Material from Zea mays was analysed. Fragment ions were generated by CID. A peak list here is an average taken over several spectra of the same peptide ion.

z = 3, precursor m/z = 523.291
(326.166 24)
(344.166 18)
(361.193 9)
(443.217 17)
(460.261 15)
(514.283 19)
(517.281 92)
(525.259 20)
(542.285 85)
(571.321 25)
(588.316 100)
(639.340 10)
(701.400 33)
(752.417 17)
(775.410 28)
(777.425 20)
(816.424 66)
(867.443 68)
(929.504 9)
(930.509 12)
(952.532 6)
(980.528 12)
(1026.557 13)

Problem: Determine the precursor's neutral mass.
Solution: Neutral mass = 3 × (m/z − 1.00728) = 1566.851 Da.

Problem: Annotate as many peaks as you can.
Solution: y2 = 361.193, y3 = 460.261, y4 = 517.281, y5 = 588.316, y6 = 701.400, y7 = 816.424, y8 = 929.504, y9 = 1026.557, b4 = 443.217, b5 = 542.285, b6 = 639.340, b7 = 752.417, b8 = 867.443, b9 = 980.528, y2-NH3 = 344.166, b5-NH3 = 525.259, a5 = 514.283, a9 = 952.532, internal-PLD = 326.166

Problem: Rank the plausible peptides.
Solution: KENAVPLDLAGVWR
Probability: 99%

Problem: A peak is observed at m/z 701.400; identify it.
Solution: For m/z 701.400, the assignment is y6: the last 6 residues (LAGVWR), charge 1+.